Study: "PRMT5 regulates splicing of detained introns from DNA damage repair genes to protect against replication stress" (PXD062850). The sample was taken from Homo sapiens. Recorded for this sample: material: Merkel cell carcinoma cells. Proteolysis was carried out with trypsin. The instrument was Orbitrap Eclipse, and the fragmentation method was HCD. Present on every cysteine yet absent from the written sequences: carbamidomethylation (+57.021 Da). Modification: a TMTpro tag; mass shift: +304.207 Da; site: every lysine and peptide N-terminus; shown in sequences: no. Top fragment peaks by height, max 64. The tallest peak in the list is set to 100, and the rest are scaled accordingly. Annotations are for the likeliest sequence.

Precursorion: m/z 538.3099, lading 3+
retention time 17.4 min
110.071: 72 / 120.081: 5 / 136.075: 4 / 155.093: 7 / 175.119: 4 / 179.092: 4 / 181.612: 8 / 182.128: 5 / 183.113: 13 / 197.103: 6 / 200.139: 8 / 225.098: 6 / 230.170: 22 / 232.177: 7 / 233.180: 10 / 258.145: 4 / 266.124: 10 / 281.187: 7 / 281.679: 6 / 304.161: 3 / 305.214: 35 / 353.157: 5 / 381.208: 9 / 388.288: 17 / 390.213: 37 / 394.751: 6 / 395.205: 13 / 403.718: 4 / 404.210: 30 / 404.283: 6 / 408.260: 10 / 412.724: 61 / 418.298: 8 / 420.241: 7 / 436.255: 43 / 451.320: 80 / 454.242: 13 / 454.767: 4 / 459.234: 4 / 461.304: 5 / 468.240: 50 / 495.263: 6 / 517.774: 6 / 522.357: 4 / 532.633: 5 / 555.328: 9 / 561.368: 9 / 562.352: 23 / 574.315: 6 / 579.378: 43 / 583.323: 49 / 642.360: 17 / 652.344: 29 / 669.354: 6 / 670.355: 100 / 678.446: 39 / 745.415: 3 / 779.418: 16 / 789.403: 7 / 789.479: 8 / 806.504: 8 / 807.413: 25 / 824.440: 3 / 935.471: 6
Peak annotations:
y1+: 451.320
y2+: 579.378
y3+: 678.446
y4+: 806.504
b1+: 436.255
b2+: 583.323
b3+: 670.355
b4+: 807.413
b4++: 404.210
b5+: 935.471
b5++: 468.240
b6++: 517.774
y2-H2O+: 561.368
y2-NH3+: 562.352
y2-NH3++: 281.679
y4-NH3+: 789.479
b3-H2O+: 652.344
b4-H2O+: 789.403
b4-H2O++: 395.205
b5-H2O++: 459.234
a1+: 408.260
a2+: 555.328
a3+: 642.360
a4+: 779.418
precursor-NH3+++: 532.633
internal SH-CO: 197.103
internal SH: 225.098
internal HQ: 266.124
internal SHQ: 353.157
immonium H: 110.071
immonium F: 120.081
whole tag: 305.214
First choice: MFSHQVQK (99%)
Mods: only the fixed ones; Formula: C60[13C]14H119N15[15N]4O18S; Error: +1.6 ppm; Bond coverage: 7 of 7; Protein match: TRPM8 channel-associated factor 1 (TCAF1, Q9Y4C2); Location: 872-879; Order not shown by the fragments: none